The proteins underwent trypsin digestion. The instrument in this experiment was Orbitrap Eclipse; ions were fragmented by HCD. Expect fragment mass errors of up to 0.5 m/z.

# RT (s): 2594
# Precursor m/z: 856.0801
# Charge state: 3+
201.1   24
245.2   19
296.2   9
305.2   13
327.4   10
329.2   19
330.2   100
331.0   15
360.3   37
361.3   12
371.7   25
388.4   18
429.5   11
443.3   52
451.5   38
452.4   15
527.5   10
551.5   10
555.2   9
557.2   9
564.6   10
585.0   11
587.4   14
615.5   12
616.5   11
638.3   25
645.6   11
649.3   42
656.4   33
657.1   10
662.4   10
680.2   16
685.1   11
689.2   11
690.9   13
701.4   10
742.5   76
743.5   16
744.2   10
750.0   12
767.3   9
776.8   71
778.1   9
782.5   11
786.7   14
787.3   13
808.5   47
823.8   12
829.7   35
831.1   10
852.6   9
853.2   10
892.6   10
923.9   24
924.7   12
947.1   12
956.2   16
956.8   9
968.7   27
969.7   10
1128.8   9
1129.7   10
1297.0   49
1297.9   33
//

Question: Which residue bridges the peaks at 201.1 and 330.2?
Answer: A residue mass of 129.0, that of glutamate (E), matches the observed gap of 129.1.

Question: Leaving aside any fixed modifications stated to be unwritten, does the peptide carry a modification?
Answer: Yes, specifically acetylation on the N-terminus, oxidation on M8, carbamidomethylation on C15 and a TMTpro tag on K21.

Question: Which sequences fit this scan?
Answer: (+42.01)-SAELNVPM(+15.99)DPSAPAC(+57.02)PEPGHK(+304.21)
Certainty: very high, 99%

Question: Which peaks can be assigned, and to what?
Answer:
201.1  b2
330.2  b3
443.3  b4
451.5  y1
452.4  y1 isotope
557.2  b10^2+ or b5
645.6  y3
649.3  y9^2+
656.4  b6
742.5  y4
743.5  y4 isotope
776.8  y12^2+
956.2  y15^2+
968.7  y6
969.7  y6 isotope
1128.8  y7
1297.0  y9
1297.9  y9 isotope

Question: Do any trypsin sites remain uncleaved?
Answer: None were missed.

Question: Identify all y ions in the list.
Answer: y1, y3, y4, y6, y7, y9, y12 and y15.

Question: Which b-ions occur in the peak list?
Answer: b2, b3, b4 and b6.